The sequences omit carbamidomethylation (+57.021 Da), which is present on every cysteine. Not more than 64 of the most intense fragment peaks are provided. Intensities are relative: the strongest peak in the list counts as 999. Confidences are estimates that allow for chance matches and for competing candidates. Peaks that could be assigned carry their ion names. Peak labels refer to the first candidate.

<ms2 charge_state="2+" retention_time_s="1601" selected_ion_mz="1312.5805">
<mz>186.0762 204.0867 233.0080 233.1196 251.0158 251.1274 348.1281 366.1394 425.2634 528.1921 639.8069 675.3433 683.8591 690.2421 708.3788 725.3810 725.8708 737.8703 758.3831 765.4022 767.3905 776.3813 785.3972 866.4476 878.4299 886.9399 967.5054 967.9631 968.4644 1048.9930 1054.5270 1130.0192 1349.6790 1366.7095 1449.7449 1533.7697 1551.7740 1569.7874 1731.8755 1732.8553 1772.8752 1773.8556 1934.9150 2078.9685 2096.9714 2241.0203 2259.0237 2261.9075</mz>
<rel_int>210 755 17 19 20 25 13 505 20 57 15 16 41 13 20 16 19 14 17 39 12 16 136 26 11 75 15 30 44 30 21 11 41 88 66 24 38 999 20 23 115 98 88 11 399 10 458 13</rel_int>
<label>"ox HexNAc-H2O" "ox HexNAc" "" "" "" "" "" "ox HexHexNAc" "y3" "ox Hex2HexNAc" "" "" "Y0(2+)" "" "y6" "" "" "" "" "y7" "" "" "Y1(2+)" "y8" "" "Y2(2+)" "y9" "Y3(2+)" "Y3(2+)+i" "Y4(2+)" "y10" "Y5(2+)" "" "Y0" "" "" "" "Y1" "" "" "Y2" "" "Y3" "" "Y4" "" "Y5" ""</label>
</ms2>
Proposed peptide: VVN(HexNAc3Hex4)STTGPGEHLR
Probability: 0.90
Next best: n/a
Molecular formula: C105H174N22O55
Monoisotopic mass: 2623.1495 Da
Share of listed intensity explained: 88%
Protein match: Thrombospondin-1 (Thbs1, P35441)
Location: 1065-1077
Protein's organism: Mus musculus

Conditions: Source organism: Mus musculus. The study checks by N-glycoproteomics whether knocking out Fut8, the enzyme that adds core fucose, removes core fucosylation from mouse platelet proteins. Platelet lysates from healthy wild-type mice (n = 3) and Fut8 knockout mice (n = 3) were compared. Recorded for this sample: material: platelet lysate; extract: HILIC glycopeptide enrichment of tryptic peptides. Digestion enzyme: trypsin. Peptides were fragmented with HCD and the spectra were recorded on Orbitrap Exploris 480.